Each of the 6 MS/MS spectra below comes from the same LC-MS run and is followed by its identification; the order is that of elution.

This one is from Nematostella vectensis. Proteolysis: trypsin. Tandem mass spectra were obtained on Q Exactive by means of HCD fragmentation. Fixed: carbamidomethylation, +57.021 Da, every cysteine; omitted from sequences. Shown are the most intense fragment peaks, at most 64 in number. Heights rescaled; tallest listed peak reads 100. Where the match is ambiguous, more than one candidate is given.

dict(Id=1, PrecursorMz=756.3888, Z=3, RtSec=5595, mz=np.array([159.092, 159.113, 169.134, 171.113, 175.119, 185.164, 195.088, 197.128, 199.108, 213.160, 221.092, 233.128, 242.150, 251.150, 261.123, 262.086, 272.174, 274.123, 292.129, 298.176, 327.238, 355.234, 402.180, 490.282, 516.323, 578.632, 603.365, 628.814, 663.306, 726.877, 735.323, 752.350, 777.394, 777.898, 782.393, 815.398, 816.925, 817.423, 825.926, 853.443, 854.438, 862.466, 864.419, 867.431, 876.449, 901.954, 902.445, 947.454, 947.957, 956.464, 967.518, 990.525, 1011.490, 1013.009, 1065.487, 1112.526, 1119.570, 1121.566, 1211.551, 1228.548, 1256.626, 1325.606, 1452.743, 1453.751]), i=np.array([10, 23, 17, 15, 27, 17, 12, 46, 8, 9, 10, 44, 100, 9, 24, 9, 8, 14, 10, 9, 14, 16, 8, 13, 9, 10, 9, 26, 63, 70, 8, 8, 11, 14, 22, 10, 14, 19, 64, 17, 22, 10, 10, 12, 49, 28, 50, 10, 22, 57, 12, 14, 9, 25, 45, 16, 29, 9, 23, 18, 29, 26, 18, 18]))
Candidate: AAVICTPTPVHEQCVLMALR via the M+1 peak
Assignment confidence: very strong
Assignments:
175.119	y1+
490.282	y4+
603.365	y5+
862.466	y7+
990.525	y8+
1119.570	y9+
1256.626	y10+
628.814	y10++
1452.743	y12+
726.877	y12++
777.394	y13++
825.926	y14++
876.449	y15++
956.464	y16++
1013.009	y17++
242.150	b3+
355.234	b4+
816.925	y14-H2O++
947.454	y16-H2O++
947.957	y16-NH3++
327.238	a4+
169.134	PV-CO internal
171.113	AV internal
185.164	VI-CO internal
197.128	PV internal
199.108	TP internal
213.160	VI internal
262.086	CT internal
274.123	IC internal
298.176	TPV internal
777.898	y13++ isotope
817.423	y14-H2O++ isotope
1453.751	y12+ isotope

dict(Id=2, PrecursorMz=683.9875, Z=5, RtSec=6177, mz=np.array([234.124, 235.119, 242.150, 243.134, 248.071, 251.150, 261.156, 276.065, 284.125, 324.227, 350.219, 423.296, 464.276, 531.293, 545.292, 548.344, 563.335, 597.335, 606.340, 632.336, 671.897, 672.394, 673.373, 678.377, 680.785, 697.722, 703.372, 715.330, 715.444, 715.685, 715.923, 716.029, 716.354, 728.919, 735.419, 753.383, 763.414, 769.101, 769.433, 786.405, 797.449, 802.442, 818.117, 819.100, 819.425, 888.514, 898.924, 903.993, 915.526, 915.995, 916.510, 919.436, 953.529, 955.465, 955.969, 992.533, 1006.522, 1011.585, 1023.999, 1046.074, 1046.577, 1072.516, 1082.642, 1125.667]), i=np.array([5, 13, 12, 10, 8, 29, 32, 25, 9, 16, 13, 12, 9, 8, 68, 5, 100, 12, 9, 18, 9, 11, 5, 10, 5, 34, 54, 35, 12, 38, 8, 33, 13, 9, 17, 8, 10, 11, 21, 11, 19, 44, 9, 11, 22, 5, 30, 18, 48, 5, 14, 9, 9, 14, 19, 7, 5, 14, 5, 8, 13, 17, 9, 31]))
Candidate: LHVKPSISTFTLGQVNVHNPFVRVGVLVDNK via the M+1 peak
Assignment confidence: strong
Assignments:
261.156	y2+
671.897	y12++
728.919	y13++
797.449	y14++
903.993	y16++
953.529	y17++
1046.074	y19++
697.722	y19+++
735.419	y20+++
769.101	y21+++
818.117	y22+++
251.150	b2+
350.219	b3+
606.340	b11++
597.335	b11-H2O++
672.394	y12++ isotope
769.433	y21+++ isotope
1046.577	y19++ isotope

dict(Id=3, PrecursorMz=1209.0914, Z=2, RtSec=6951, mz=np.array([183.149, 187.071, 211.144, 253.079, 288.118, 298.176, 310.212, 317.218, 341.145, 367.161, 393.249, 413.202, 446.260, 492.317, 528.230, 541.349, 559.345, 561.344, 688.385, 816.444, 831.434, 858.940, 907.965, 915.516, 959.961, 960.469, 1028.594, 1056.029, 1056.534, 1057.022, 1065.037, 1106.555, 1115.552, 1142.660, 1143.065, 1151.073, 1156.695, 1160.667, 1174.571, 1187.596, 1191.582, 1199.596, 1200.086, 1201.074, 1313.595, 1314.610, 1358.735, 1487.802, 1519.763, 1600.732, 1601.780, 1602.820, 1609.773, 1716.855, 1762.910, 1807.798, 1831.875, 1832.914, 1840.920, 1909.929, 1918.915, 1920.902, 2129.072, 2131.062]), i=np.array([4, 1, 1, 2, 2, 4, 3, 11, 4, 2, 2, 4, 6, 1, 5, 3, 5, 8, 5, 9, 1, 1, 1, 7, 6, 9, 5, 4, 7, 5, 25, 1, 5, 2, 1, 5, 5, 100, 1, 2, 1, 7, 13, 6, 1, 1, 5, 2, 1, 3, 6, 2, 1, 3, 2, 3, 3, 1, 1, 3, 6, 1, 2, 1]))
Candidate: DATPISDDNESDKLVQELEGLK via the M+1 peak
Assignment confidence: very strong
Assignments:
317.218	y3+
446.260	y4+
559.345	y5+
688.385	y6+
816.444	y7+
915.516	y8+
1028.594	y9+
1156.695	y10+
1358.735	y12+
1487.802	y13+
1716.855	y15+
858.940	y15++
1831.875	y16+
1918.915	y17+
959.961	y17++
2129.072	y19+
1065.037	y19++
1115.552	y20++
1151.073	y21++
187.071	b2+
288.118	b3+
1600.732	b15+
1056.029	y19-H2O++
1056.534	y19-NH3++
1106.555	y20-H2O++
367.161	b4-H2O+
1199.596	p-H2O++
1200.086	p-NH3++
183.149	PI-CO internal
211.144	PI internal
298.176	PIS internal
413.202	PISD internal
528.230	PISDD internal
960.469	y17++ isotope

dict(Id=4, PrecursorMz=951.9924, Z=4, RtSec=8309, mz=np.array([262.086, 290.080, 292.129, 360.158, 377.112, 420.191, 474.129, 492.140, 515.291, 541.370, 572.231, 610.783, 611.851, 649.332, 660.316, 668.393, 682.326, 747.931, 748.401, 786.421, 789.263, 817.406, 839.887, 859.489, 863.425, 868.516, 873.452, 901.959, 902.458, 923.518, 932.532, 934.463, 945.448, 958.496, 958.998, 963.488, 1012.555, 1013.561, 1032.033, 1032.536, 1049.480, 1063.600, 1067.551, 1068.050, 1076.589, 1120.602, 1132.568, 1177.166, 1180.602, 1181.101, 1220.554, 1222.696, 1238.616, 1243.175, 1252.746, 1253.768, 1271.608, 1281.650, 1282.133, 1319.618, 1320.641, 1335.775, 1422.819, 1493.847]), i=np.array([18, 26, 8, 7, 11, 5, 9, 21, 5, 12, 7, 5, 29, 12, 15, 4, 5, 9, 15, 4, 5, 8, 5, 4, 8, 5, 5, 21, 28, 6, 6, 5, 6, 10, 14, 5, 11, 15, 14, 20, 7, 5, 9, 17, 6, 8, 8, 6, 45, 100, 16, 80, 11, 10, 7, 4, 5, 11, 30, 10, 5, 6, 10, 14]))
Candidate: SKGNYVVDADGNVMLDVYQQIASIPLGYNHPALLK via the M+2 peak
Assignment confidence: very strong
Assignments:
541.370	y5+
1012.555	y9+
1222.696	y11+
611.851	y11++
1335.775	y12+
668.393	y12++
1422.819	y13+
1493.847	y14+
1013.561	y18++
1120.602	y20++
649.332	b6+
748.401	b7+
863.425	b8+
934.463	b9+
1049.480	b10+
1220.554	b12+
610.783	b12++
1319.618	b13+
660.316	b13++
839.887	b16++
859.489	y16-NH3++
923.518	y17-NH3++
1282.133	b24-H2O++
360.158	MLD internal
420.191	YQQ internal
682.326	PLGYNH internal

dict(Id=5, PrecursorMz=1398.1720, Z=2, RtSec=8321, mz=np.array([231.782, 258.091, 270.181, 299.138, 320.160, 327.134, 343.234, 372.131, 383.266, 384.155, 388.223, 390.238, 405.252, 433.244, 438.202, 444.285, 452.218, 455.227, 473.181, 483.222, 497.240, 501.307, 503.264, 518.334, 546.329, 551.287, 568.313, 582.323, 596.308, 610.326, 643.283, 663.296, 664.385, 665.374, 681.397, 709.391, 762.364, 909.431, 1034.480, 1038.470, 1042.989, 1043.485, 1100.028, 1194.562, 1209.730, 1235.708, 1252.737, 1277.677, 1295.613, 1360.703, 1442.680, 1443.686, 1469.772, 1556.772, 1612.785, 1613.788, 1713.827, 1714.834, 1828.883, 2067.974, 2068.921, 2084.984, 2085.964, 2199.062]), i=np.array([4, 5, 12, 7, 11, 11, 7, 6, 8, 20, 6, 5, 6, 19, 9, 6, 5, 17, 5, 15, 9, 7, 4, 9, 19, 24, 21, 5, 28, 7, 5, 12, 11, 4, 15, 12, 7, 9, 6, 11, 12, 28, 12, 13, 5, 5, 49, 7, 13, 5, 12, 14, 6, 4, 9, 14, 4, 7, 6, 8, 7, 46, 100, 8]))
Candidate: YYGVLLPCN[Deamidated]TGLFTGVEFVCCPVK via the M+1 peak
Assignment confidence: strong
Assignments:
343.234	y3+
503.264	y4+
663.296	y5+
762.364	y6+
909.431	y7+
1038.470	y8+
1194.562	y10+
1295.613	y11+
1442.680	y12+
1612.785	y14+
1713.827	y15+
1043.485	y18++
327.134	b2+
384.155	b3+
483.222	b4+
596.308	b5+
709.391	b6+
2068.921	y18-NH3+
299.138	a2+
455.227	a4+
568.313	a5+
681.397	a6+
258.091	PC internal
270.181	GVL internal
320.160	YGV internal
383.266	GVLL internal
433.244	YGVL internal
1443.686	y12+ isotope
1613.788	y14+ isotope
1714.834	y15+ isotope

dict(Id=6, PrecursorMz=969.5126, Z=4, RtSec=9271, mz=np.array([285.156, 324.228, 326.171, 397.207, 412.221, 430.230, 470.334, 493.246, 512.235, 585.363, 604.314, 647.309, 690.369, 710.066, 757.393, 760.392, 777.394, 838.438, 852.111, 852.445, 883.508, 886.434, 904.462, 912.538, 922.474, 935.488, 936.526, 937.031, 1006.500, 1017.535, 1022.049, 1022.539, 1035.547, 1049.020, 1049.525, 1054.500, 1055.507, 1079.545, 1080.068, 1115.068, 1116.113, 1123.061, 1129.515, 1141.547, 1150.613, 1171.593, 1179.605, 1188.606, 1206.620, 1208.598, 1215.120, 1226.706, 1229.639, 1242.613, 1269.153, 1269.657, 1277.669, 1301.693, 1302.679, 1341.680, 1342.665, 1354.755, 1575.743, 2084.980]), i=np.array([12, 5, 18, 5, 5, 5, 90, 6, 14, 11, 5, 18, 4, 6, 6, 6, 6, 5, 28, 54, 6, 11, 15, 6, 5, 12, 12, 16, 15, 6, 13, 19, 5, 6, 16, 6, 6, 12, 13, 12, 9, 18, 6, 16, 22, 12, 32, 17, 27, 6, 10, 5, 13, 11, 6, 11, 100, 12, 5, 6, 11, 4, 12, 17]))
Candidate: TVAGTPTFFINGIPVEADSSWTVQQWKDVIDPLLK via the M+2 peak
Assignment confidence: strong
Assignments:
470.334	y4+
585.363	y5+
912.538	y8+
1226.706	y10+
1354.755	y11+
1022.049	y17++
1079.545	y18++
1115.068	y19++
1179.605	y20++
1277.669	y22++
852.111	y22+++
430.230	b5+
922.474	b9+
1035.547	b10+
1206.620	b12+
1269.153	y22-NH3++
412.221	b5-H2O+
757.393	b8-H2O+
904.462	b9-H2O+
1017.535	b10-H2O+
1188.606	b12-H2O+
1301.693	b13-H2O+
1302.679	b13-NH3+
285.156	ING internal
324.228	PLL internal
326.171	PVE internal
397.207	PVEA internal
493.246	PTFF internal
512.235	PVEAD internal
852.445	y22+++ isotope
1269.657	y22-NH3++ isotope